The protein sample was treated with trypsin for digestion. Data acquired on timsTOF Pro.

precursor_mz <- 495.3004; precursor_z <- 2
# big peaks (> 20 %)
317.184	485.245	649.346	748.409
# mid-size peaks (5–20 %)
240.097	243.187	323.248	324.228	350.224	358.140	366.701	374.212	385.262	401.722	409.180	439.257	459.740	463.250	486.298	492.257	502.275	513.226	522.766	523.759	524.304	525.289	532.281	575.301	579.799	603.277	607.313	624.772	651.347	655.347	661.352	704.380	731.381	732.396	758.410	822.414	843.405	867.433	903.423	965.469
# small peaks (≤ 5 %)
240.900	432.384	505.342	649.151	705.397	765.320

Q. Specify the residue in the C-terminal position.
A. Arginine (R).

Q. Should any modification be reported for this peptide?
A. No, there is none to report.

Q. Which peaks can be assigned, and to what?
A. y3 +QAR (374.21), y4 +Q (502.28), y5 +F (649.35), y6 +V (748.41), y4-NH3 (485.25), y6-NH3 (731.38), b3-H2O (323.25), b3-NH3 (324.23), precursor-H2O²⁺ (486.30)

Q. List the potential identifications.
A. LKVFQQAR
Assignment confidence: 0.99

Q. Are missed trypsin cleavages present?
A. Yes, 1: after K2.

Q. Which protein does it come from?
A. UDP-N-acetylglucosamine--N-acetylmuramyl-(pentapeptide) pyrophosphoryl-undecaprenol N-acetylglucosamine transferase (murG, B8H091), residues 217 to 224.